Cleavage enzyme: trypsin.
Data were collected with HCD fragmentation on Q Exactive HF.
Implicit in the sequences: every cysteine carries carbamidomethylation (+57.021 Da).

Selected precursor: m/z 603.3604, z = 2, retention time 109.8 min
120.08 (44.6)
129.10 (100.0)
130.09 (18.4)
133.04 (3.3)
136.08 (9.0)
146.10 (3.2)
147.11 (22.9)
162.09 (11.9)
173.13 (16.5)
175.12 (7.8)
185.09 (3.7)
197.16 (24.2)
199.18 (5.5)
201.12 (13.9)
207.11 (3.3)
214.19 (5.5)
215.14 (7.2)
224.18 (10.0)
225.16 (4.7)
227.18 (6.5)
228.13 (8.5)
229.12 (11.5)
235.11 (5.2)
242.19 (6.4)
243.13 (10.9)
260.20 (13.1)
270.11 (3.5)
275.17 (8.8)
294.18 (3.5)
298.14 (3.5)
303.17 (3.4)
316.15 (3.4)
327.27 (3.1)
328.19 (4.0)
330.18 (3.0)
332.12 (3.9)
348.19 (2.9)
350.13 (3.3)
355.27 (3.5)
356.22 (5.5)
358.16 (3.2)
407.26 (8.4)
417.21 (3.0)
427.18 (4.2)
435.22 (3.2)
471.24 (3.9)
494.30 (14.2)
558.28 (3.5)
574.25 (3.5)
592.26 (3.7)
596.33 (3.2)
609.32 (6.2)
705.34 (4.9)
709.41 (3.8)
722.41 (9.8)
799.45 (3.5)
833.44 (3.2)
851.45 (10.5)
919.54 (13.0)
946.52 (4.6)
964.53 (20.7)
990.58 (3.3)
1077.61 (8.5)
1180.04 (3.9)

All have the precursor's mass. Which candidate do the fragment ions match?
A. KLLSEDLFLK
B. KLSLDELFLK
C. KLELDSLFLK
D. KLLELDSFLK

Option D, KLLELDSFLK.

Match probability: 99%
Peaks accounted for: F immonium (120.08); y1-H2O (129.10); y1-NH3 (130.09); y1 (147.11); a2 (214.19); b2-H2O (224.18); b2-NH3 (225.16); b2 (242.19); y2 (260.20); internal-LDS-H2O (298.14); internal-LDS (316.15); a3 (327.27); internal-SFL-H2O (330.18); internal-DSF-H2O (332.12); internal-SFL (348.19); internal-DSF (350.13); b3 (355.27); internal-LLE (356.22); internal-ELD (358.16); y3 (407.26); internal-LELD (471.24); y4 (494.30); y5 (609.32); y6 (722.41); b7 (799.45); y7-H2O (833.44); y7 (851.45); b8 (946.52); y8 (964.53); y9 (1077.61)